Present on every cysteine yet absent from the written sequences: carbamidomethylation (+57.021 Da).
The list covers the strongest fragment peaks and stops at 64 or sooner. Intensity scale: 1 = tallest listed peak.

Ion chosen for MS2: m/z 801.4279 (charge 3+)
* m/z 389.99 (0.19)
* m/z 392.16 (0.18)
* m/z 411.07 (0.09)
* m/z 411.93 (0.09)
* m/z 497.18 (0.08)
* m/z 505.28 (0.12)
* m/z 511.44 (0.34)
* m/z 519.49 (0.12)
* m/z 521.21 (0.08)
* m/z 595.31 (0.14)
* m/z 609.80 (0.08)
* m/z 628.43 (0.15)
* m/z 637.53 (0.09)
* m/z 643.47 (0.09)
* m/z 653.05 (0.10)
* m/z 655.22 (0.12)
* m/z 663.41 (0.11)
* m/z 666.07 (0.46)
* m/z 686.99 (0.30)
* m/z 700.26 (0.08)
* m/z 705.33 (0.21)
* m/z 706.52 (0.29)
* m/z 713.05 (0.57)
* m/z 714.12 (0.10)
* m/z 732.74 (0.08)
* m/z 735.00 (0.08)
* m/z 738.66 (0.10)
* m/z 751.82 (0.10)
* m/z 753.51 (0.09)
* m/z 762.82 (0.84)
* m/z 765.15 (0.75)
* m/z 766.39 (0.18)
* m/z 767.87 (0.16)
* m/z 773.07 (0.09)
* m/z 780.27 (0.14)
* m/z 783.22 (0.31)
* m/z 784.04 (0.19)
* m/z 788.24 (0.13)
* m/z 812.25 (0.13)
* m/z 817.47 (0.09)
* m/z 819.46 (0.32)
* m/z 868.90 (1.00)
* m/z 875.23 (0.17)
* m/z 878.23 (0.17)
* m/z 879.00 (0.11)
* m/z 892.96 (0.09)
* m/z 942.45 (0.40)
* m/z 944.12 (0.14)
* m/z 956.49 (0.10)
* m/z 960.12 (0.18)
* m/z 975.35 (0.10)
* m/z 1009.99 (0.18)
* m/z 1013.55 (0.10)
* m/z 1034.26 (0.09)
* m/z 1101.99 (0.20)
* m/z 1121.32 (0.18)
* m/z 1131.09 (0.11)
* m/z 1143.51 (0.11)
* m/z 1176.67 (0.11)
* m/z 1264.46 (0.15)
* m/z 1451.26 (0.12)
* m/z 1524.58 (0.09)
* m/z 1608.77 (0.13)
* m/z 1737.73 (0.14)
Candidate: GEALEAAIAALKDGDVLVFENTR
How sure: 0.90
Error: +5.4 ppm | Matched intensity: 41% | Bonds covered: 7 of 22 | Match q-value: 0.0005 | Protein match: Phosphoglycerate kinase (pgk, A0A2T5IN96) | Position in protein: 97-119
Labelled peaks:
m/z 389.99: y3
m/z 666.07: y5
m/z 765.15: y6
m/z 878.23: y7
m/z 1264.46: y11
m/z 713.05: b15++
m/z 1524.58: b16
m/z 762.82: b16++
m/z 819.46: b17++
m/z 868.90: b18++
m/z 942.45: b19++

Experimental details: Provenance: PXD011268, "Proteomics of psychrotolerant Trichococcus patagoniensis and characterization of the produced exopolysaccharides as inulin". Sample: Trichococcus patagoniensis. Experimental condition: strain: DSM 18806T; material: cells; treatment: growth at 30 °C; extract: French press lysate, in-gel tryptic digest; fraction: gel slice b. Protease used: trypsin. Which instrument and fragmentation? LTQ Orbitrap and CID. Expect fragment mass errors of up to 0.5 m/z.